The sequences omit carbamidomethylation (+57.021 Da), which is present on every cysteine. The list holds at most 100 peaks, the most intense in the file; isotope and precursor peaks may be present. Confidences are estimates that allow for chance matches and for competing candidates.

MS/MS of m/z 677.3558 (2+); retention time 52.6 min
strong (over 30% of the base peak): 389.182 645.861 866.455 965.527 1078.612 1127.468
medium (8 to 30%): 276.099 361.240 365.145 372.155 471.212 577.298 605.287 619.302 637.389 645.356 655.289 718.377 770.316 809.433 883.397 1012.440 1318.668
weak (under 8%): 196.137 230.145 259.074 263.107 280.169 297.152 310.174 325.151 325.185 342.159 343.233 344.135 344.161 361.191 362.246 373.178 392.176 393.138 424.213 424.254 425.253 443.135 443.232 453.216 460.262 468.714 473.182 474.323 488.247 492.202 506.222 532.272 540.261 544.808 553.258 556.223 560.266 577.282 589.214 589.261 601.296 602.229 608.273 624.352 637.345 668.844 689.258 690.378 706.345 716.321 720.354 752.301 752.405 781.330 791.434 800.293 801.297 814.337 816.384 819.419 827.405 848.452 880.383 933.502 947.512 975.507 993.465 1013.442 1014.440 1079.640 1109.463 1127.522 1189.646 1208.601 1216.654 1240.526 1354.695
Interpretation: M[+15.9949]QIVGGDYILTK
Est. probability: 99%
Competing matches: nothing close
Chemical formula: C60H100N14O19S | Theoretical neutral mass: 1352.7010 Da | Mass error: -2.9 ppm | Intensity explained: 50% | Backbone bonds with an ion: 8 of 11 | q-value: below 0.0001 | Observed mass: 1352.697 Da
Annotated peaks:
| m/z | ion |
|---|---|
| 965.527 | y9 |
| 866.455 | y8 |
| 389.182 | b3 |
| 1078.612 | y10 |
| 809.433 | y7 |
| 637.389 | y5 |
| 645.356 | prec-CH4SO++ |
| 276.099 | b2 |
| 361.240 | y3 |
| 372.155 | b3-NH3 |
| 993.465 | b9 |
| 393.138 | GGDY internal |
| 488.247 | b4 |
| 325.185 | b3-CH4SO |
| 947.512 | y9-H2O |
| 1189.646 | y11-NH3 |
| 474.323 | y4 |
| 392.176 | DYI internal |
| 816.384 | b8-CH4SO |
| 259.074 | b2-NH3 |
| 343.233 | y3-H2O |
| 752.405 | y6 |
| 791.434 | y7-H2O |
| 424.254 | b4-CH4SO |
| 848.452 | y8-H2O |
| 361.191 | a3 |
| 230.145 | y2-H2O |
| 880.383 | b8 |
| 668.844 | prec-NH3++ |

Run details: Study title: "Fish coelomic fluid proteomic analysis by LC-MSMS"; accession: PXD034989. The peptides result from digestion with trypsin. Measured on timsTOF Pro.